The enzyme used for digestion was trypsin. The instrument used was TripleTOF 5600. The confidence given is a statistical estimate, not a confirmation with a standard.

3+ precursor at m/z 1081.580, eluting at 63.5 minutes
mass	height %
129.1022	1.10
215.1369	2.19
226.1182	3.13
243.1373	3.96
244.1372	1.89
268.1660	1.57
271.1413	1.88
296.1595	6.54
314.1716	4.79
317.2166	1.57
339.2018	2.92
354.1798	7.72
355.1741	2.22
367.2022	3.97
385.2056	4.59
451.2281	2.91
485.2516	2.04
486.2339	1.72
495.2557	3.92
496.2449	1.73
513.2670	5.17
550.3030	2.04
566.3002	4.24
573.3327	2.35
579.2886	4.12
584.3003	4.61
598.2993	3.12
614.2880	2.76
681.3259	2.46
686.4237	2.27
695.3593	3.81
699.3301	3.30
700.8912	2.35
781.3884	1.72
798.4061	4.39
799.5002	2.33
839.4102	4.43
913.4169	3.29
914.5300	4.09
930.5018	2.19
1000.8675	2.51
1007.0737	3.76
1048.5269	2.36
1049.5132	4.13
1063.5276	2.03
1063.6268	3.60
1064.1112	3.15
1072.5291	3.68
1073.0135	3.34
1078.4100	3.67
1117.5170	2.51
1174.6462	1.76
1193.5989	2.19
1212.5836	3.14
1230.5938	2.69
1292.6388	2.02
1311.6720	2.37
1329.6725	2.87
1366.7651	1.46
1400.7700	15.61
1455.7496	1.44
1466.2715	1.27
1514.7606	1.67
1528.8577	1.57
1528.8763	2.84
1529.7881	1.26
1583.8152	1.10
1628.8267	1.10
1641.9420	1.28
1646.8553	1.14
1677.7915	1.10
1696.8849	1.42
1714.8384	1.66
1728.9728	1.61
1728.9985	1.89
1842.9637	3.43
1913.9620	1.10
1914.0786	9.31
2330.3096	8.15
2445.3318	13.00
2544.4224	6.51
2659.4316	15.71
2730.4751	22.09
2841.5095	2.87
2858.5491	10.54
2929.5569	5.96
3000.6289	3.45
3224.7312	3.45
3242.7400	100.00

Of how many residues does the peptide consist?
The peptide is 32 residues long.

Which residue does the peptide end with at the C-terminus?
K = lysine.

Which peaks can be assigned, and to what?
| m/z | ion |
|---|---|
| 317.2166 | y3+ +AVK |
| 573.3327 | y6+ +NAA |
| 686.4237 | y7+ +I |
| 799.5002 | y8+ +I |
| 914.5300 | y9+ +D |
| 1400.7700 | y13+ |
| 700.8912 | y13++ |
| 1528.8763 | y14+ +K |
| 1641.9420 | y15+ +L |
| 1728.9985 | y16+ +S |
| 1914.0786 | y19+ +GGA |
| 1007.0737 | y20++ +V |
| 1063.6268 | y21++ +L |
| 2330.3096 | y23+ +GF |
| 2445.3318 | y24+ +D |
| 2544.4224 | y25+ +V |
| 2659.4316 | y26+ +D |
| 2730.4751 | y27+ +A |
| 2858.5491 | y28+ +Q |
| 2929.5569 | y29+ +A |
| 3000.6289 | y30+ +A |
| 1000.8675 | y30+++ |
| 243.1373 | b2+ +EL |
| 314.1716 | b3+ +A |
| 385.2056 | b4+ +A |
| 513.2670 | b5+ +Q |
| 584.3003 | b6+ +A |
| 699.3301 | b7+ +D |
| 798.4061 | b8+ +V |
| 913.4169 | b9+ +D |
| 1117.5170 | b11+ +GF |
| 1230.5938 | b12+ +L |
| 1329.6725 | b13+ +V |
| 1514.7606 | b16+ +GGA |
| 1714.8384 | b18+ +SL |
| 1842.9637 | b19+ +K |
| 129.1022 | y1-H2O+ |
| 2841.5095 | y28-NH3+ |
| 296.1595 | b3-H2O+ |
| 367.2022 | b4-H2O+ |
| 495.2557 | b5-H2O+ |
| 496.2449 | b5-NH3+ |
| 566.3002 | b6-H2O+ |
| 681.3259 | b7-H2O+ |
| 1212.5836 | b12-H2O+ |
| 1311.6720 | b13-H2O+ |
| 1696.8849 | b18-H2O+ |
| 215.1369 | a2+ |
| 3242.7400 | p+ |
| 271.1413 | int. AAQ |

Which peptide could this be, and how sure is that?
ELAAQADVDGFLVGGASLKPEFIDIINAAAVK, 99%